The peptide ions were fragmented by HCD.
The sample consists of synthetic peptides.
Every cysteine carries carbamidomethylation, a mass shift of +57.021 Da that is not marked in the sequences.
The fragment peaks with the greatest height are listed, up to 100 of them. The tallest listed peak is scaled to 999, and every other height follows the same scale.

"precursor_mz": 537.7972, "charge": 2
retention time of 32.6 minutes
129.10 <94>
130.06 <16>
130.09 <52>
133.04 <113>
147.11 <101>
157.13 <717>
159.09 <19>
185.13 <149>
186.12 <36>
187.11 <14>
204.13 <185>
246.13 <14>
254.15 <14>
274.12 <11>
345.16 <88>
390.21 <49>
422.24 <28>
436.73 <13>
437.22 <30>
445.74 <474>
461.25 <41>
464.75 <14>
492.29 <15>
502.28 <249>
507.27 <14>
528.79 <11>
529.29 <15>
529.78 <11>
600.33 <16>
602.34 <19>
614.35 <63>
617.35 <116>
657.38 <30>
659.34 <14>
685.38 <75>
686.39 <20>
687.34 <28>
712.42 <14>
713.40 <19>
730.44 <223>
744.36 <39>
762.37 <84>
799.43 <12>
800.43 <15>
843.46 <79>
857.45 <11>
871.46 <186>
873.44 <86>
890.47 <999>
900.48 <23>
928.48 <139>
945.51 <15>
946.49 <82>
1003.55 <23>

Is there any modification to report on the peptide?
Modifications to report: none.

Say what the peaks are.
147.11: y1
204.13: y2
390.21: y3
461.25: y4
617.35: y5
730.44: y6
890.47: y7
445.74: y7^2
1003.55: y8
502.28: y8^2
185.13: b2
345.16: b3
614.35: b5
685.38: b6
871.46: b7
928.48: b8
464.75: b8^2
129.10: y1-18
130.09: y1-17
186.12: y2-18
187.11: y2-17
713.40: y6-17
873.44: y7-17
437.22: y7-17^2
157.13: a2
657.38: a6
843.46: a7
900.48: a8
528.79: precursor-18^2
246.13: int(IC-28)
274.12: int(IC)
133.04: imm(C(cam))
159.09: imm(W)
529.29: precursor-18^2 13C

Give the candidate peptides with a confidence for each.
AICLRAWGK (confident, 99%)

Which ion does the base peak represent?
At m/z 890.47: y7, corresponding to the last 7 residues (CLRAWGK), charge 1+.

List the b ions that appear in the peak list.
b2, b3, b5, b6, b7 and b8.

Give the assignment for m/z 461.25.
m/z 461.25 is identified as y4, representing the last 4 residues (AWGK), charge 1+.

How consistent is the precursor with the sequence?
The calculated m/z equals 537.7975; accordingly, the error equals -0.5 ppm.